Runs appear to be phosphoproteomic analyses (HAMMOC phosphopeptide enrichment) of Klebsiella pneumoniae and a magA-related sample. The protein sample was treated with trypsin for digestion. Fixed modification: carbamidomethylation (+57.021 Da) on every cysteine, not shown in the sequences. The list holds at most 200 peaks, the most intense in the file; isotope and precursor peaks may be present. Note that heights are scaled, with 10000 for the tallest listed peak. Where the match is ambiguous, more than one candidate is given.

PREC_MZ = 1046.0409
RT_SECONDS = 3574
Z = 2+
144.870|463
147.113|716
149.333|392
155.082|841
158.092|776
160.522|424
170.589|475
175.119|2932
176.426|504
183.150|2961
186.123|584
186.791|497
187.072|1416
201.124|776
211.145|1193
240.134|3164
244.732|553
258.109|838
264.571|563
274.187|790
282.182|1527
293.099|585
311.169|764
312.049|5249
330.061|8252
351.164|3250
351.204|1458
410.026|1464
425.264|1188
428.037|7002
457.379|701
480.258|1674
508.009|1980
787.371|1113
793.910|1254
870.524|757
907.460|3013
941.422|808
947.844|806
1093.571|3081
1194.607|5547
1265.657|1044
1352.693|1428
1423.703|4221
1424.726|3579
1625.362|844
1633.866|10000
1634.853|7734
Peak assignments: y1-NH3 at 158.092 | y1 at 175.119 | b2 at 187.072 | internal-API at 282.182 | y4 at 480.258 | y8 at 907.460 | y10 at 1093.571 | y11 at 1194.607 | y12 at 1265.657 | y13 at 1352.693 | y14 at 1423.703 | y16 at 1633.866
Best candidate: EGVTAPIASATSVAQVESFAR
Certainty: very strong, 99%
Could also be: none in contention
Mods: none
Cleavages seen: 10 of 20
Residues the ladder does not order: E1-G2, V3-A5, P6-I7, S12-V13, A14-E17, S18-A20